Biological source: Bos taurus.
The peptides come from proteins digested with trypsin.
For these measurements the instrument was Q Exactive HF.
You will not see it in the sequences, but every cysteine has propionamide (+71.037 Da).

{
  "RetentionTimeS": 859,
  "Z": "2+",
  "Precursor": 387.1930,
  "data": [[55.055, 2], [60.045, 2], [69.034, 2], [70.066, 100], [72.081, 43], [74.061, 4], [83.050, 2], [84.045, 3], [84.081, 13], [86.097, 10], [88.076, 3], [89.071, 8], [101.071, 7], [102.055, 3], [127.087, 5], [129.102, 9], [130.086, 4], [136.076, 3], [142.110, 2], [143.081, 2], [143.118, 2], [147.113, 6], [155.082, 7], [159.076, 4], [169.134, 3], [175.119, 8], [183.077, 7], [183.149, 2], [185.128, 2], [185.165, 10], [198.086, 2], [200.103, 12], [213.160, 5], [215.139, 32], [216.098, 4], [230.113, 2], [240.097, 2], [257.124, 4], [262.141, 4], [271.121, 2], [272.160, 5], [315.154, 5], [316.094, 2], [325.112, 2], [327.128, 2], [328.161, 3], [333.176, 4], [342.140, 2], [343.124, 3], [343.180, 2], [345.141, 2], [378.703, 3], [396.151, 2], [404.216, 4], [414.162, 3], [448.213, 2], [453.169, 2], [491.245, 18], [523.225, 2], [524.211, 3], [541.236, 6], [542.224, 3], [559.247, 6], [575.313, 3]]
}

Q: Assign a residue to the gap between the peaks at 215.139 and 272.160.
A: Measured gap 57.021 versus residue mass 57.021: a match to glycine (G).

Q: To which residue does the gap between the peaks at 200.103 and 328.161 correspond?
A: The spacing of 128.058 matches glutamine (Q), whose residue mass is 128.059.

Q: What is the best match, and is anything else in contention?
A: AQQSSGPV (prob. 0.85)

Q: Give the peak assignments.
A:
* 60.045 = imm S
* 70.066 = imm P
* 72.081 = imm V
* 84.045 = imm Q-NH3
* 101.071 = imm Q
* 127.087 = int(GP-CO)
* 155.082 = int(GP)
* 183.077 = b2-NH3
* 198.086 = int(QS-H2O)
* 200.103 = b2
* 215.139 = y2
* 216.098 = int(QS)
* 257.124 = int(QQ)
* 272.160 = y3
* 328.161 = b3
* 541.236 = b6-H2O
* 542.224 = b6-NH3
* 559.247 = b6

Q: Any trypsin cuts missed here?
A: Count: 0.